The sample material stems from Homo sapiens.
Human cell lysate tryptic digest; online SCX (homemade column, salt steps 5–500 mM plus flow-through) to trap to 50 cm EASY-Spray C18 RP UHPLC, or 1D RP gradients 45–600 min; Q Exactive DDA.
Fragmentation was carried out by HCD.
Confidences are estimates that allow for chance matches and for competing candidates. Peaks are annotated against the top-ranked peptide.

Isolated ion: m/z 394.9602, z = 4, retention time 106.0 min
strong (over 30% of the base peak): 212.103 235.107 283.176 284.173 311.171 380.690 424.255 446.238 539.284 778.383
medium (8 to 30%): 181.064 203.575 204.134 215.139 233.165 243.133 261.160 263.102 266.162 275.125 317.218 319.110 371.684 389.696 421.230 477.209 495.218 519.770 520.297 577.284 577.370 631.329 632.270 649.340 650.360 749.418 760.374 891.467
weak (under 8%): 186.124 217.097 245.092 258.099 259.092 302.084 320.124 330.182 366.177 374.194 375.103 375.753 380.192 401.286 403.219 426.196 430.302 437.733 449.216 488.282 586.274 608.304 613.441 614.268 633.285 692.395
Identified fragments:
| m/z | ion |
|---|---|
| 284.173 | y2 |
| 421.230 | y3 |
| 520.297 | y4 |
| 649.340 | y5 |
| 778.383 | y6 |
| 389.696 | y6^2 |
| 891.467 | y7 |
| 446.238 | y7^2 |
| 519.770 | y8^2 |
| 577.284 | y9^2 |
| 212.103 | b3 |
| 311.171 | b4 |
| 424.255 | b5 |
| 539.284 | b6 |
| 266.162 | y2-H2O |
| 403.219 | y3-H2O |
| 631.329 | y5-H2O |
| 760.374 | y6-H2O |
| 380.690 | y6-H2O^2 |
| 283.176 | a4 |
| 215.139 | internal LE-CO |
| 233.165 | internal FL-CO |
| 235.107 | internal DF-CO |
| 243.133 | internal LE |
| 259.092 | internal EE |
| 261.160 | internal FL |
| 263.102 | internal DF |
| 275.125 | internal HH |
| 366.177 | internal EVH |
| 374.194 | internal VHH |
| 495.218 | internal EEVH |
Best candidate: PGGVLDFLEEVHHK
Confidence in the match: firm
PTMs: none
Formula: C72H109N19O21
Calculated mass: 1575.8045 Da
Intensity explained: 76%
Backbone bonds with an ion: 10 of 13
Protein match: Tyrosine-protein phosphatase non-receptor type 11 (PTPN11, Q06124)
Protein positions: 432-445
Precursor neutral mass: 1575.812 Da